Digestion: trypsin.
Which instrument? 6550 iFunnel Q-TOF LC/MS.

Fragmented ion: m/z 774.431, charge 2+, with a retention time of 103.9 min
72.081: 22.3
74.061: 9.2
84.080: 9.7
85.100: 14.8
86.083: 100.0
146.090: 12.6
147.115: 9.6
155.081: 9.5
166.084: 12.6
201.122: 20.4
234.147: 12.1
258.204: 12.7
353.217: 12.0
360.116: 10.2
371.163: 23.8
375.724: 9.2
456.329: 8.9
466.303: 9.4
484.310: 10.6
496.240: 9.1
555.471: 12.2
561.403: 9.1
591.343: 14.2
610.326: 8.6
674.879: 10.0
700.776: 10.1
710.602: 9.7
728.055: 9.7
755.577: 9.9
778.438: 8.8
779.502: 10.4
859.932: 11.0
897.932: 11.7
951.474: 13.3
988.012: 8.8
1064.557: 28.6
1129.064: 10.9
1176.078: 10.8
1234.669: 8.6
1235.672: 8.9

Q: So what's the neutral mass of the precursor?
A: That works out to 1546.847 Da: (m/z − 1.00728) × 2.

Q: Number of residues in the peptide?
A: Length: 14 residues.

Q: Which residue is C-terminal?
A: Lysine (K)

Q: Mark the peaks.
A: {"K-NH3 immonium": 84.080, "y1": 147.115, "b2": 201.122, "y2": 234.147, "b4-H2O": 353.217, "b5-H2O": 466.303, "b5": 484.310, "y4": 496.240, "y8": 951.474, "y9": 1064.557, "y11": 1234.669, "y11 iso1": 1235.672}

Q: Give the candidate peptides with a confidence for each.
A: SLLGIINDILDFSK [almost certain, 99%]

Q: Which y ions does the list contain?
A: y1, y2, y4, y8, y9 and y11.